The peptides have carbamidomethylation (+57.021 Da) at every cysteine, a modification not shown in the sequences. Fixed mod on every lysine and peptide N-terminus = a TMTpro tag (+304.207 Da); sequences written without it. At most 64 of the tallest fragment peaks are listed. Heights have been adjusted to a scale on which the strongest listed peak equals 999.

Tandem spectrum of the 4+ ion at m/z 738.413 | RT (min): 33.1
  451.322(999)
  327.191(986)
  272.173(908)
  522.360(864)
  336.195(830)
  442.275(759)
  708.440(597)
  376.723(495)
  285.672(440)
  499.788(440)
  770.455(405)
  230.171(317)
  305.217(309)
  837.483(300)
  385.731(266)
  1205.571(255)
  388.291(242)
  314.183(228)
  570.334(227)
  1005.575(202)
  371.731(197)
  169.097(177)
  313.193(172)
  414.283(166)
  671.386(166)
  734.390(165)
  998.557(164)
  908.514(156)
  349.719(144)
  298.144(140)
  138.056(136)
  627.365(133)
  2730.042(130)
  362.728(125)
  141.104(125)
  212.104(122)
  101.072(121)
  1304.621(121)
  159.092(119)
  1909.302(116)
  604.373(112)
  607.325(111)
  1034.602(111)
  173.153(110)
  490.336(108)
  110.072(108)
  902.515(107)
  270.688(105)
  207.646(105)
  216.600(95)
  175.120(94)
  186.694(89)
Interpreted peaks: 451.322: y1, 522.360: y2, 708.440: y3, 837.483: y4, 908.514: y5, 1005.575: y6, 442.275: b1, 570.334: b2, 285.672: b2^2, 671.386: b3, 336.195: b3^2, 770.455: b4, 385.731: b4^2, 998.557: b6, 499.788: b6^2, 607.325: b8^2, 327.191: b3-H2O^2, 376.723: b4-H2O^2, 414.283: a1, 141.104: internal PA-CO, 169.097: internal PA, 212.104: internal NP, 298.144: internal PAE, 490.336: internal GK, 604.373: internal GKN, 101.072: imm Q, 110.072: imm H, 159.092: imm W, 305.217: cleaved tag
Rank 1: HQTVLDNTEGKNPAEWAK
Probability correct: 99%
Close rivals: none
Formula: C112[13C]21H211N29[15N]6O39; Theoretical neutral mass: 2949.6130 Da; Explained intensity: 70%; Bonds covered: 12 of 17; Neutral mass: 2949.623 Da; Residues the ladder does not order: L5-D6, N7-T8, E9-N12

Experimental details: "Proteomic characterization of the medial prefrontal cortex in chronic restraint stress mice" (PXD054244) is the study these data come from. The sample was prepared from Mus musculus. Sample details: material: medial prefrontal cortex. Protease for the digest: trypsin. Spectrometer: Orbitrap Fusion Lumos.